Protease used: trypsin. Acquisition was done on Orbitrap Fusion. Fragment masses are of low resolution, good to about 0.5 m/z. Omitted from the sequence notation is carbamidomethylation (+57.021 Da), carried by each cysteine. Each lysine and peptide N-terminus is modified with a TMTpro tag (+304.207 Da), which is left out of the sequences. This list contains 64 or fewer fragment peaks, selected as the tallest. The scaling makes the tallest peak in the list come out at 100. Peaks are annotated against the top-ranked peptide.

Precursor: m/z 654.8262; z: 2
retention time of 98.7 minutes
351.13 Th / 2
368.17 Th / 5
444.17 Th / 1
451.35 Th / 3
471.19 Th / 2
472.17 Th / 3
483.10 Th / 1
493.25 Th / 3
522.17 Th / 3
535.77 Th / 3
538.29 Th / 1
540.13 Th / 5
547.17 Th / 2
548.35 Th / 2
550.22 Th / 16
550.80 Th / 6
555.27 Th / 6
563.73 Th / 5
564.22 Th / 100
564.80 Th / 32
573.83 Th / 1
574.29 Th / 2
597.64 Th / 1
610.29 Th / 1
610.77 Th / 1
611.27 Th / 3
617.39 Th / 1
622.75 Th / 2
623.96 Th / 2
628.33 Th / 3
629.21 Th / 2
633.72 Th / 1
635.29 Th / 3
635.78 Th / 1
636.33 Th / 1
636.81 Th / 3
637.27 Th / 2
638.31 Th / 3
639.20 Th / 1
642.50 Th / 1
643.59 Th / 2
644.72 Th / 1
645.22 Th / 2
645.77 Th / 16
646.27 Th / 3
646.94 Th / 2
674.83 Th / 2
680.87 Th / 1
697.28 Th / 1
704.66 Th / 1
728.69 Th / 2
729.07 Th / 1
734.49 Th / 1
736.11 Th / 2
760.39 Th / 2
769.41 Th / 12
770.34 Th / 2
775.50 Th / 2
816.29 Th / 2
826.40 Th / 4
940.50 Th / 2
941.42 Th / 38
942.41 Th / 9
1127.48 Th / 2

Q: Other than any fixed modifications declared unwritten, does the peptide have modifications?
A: The answer is no.

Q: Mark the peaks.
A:
368.17 y2+
493.25 b2+
522.17 y4-H2O+
540.13 y4+
628.33 a3+
635.29 y5-H2O+
638.31 b3-H2O+
639.20 b3-H2O+ 13C
645.77 parent-H2O++
769.41 b4+
770.34 b4+ 13C
826.40 b5+
941.42 b6+
942.41 b6+ 13C
1127.48 b7+

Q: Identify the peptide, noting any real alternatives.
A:
- STYLGDWY [99%]